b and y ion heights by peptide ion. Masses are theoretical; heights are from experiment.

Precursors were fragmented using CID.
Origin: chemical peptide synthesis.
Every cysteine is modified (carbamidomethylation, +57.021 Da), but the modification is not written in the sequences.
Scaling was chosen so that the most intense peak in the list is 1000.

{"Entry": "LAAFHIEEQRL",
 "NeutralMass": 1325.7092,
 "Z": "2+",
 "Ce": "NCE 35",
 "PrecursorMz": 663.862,
 "peaks": [[256.166, 90, "b3"], [270.650, 10, "b5^2"], [288.203, 60, "y2"], [337.677, 10, "y5^2"], [403.234, 530, "b4"], [416.262, 420, "y3"], [456.235, 20, "b8^2"], [462.749, 600, "y7^2"], [520.264, 90, "b9^2"], [536.283, 310, "y8^2"], [540.293, 380, "b5"], [545.304, 260, "y4"], [571.801, 1000, "y9^2"], [598.315, 490, "b10^2"], [607.320, 680, "y10^2"], [653.377, 210, "b6"], [674.347, 670, "y5"], [782.420, 170, "b7"], [787.431, 790, "y6"], [911.462, 240, "b8"], [924.490, 670, "y7"], [1039.521, 50, "b9"], [1071.558, 130, "y8"], [1142.595, 200, "y9"], [1213.632, 20, "y10"]]}

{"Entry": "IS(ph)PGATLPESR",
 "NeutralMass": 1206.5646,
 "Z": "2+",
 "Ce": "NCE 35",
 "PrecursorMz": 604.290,
 "peaks": [[175.119, 50, "y1"], [262.151, 210, "y2"], [281.090, 250, "b2"], [351.693, 20, "y6^2"], [378.142, 30, "b3"], [387.211, 20, "y7^2"], [391.194, 50, "y3"], [415.722, 30, "y8^2"], [435.164, 30, "b4"], [464.248, 1000, "y9^2"], [488.246, 600, "y4"], [506.201, 200, "b5"], [547.748, 250, "y10^2"], [702.378, 480, "y6"], [720.333, 50, "b7"], [773.415, 60, "y7"], [830.437, 70, "y8"], [927.489, 570, "y9"], [946.428, 250, "b9"], [1033.460, 30, "b10"], [1094.488, 10, "y10"]]}

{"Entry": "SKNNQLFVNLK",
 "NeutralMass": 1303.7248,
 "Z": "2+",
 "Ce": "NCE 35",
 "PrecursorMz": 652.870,
 "peaks": [[216.134, 130, "b2"], [260.197, 80, "y2"], [330.177, 70, "b3"], [374.240, 350, "y3"], [444.220, 50, "b4"], [466.253, 10, "b8^2"], [473.308, 390, "y4"], [488.285, 20, "y8^2"], [523.275, 40, "b9^2"], [545.306, 10, "y9^2"], [572.279, 100, "b5"], [579.817, 90, "b10^2"], [609.354, 100, "y10^2"], [620.377, 560, "y5"], [685.363, 130, "b6"], [733.461, 460, "y6"], [832.431, 250, "b7"], [861.519, 130, "y7"], [931.500, 270, "b8"], [975.562, 330, "y8"], [1045.542, 130, "b9"], [1089.605, 1000, "y9"], [1158.627, 200, "b10"]]}

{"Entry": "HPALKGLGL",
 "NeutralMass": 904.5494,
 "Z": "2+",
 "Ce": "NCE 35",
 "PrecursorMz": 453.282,
 "peaks": [[189.123, 36, "y2"], [235.119, 255, "b2"], [300.708, 109, "y6^2"], [336.226, 36, "y7^2"], [359.229, 36, "y4"], [384.753, 1000, "y8^2"], [387.735, 164, "b8^2"], [487.324, 36, "y5"], [600.408, 109, "y6"], [671.445, 291, "y7"], [768.498, 455, "y8"]]}

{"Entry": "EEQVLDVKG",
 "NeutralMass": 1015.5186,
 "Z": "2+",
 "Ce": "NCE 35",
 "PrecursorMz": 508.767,
 "peaks": [[204.134, 190, "y2"], [259.092, 30, "b2"], [303.203, 280, "y3"], [379.724, 80, "y7^2"], [387.151, 30, "b3"], [418.230, 1000, "y4"], [444.245, 10, "y8^2"], [471.251, 40, "b8^2"], [486.219, 50, "b4"], [531.314, 850, "y5"], [599.304, 50, "b5"], [630.382, 240, "y6"], [714.330, 80, "b6"], [758.441, 90, "y7"], [813.399, 80, "b7"]]}

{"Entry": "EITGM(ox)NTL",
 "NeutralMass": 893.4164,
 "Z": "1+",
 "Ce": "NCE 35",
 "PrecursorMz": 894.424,
 "peaks": [[347.193, 16, "y3"], [494.228, 66, "y4"], [548.238, 148, "b5"], [551.249, 148, "y5"], [652.297, 1000, "y6"], [662.281, 148, "b6"], [763.329, 492, "b7"]]}

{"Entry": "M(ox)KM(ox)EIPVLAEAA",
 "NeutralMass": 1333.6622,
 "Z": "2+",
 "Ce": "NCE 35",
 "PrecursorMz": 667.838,
 "peaks": [[276.138, 40, "b2"], [290.135, 50, "y3"], [361.172, 80, "y4"], [381.680, 140, "b6^2"], [423.173, 30, "b3"], [431.214, 20, "b7^2"], [474.256, 190, "y5"], [487.756, 110, "b8^2"], [523.275, 160, "b9^2"], [552.216, 100, "b4"], [573.324, 360, "y6"], [587.796, 680, "b10^2"], [594.321, 150, "y11^2"], [623.315, 1000, "b11^2"], [762.352, 30, "b6"], [783.461, 50, "y8"], [861.421, 350, "b7"], [912.504, 30, "y9"], [974.505, 330, "b8"], [1045.542, 240, "b9"], [1059.539, 30, "y10"], [1174.585, 50, "b10"], [1187.634, 10, "y11"]]}

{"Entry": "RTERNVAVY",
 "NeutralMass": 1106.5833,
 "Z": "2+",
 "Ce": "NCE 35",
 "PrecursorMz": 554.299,
 "peaks": [[182.081, 110, "y1"], [258.156, 60, "b2"], [272.154, 120, "b4^2"], [281.150, 200, "y2"], [329.175, 220, "b5^2"], [352.187, 20, "y3"], [361.203, 50, "y6^2"], [378.709, 180, "b6^2"], [387.199, 250, "b3"], [414.228, 1000, "b7^2"], [425.725, 20, "y7^2"], [451.255, 40, "y4"], [463.762, 940, "b8^2"], [543.300, 70, "b4"], [657.343, 10, "b5"], [721.399, 370, "y6"], [756.411, 10, "b6"], [827.448, 60, "b7"], [850.442, 70, "y7"], [951.489, 190, "y8"]]}

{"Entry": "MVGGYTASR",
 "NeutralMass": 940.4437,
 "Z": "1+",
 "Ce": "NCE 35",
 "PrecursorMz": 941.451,
 "peaks": [[333.188, 367, "y3"], [345.159, 41, "b4"], [434.236, 306, "y4"], [508.222, 122, "b5"], [597.299, 306, "y5"], [609.270, 326, "b6"], [654.321, 408, "y6"], [680.307, 653, "b7"], [711.342, 1000, "y7"], [767.339, 449, "b8"], [810.410, 265, "y8"]]}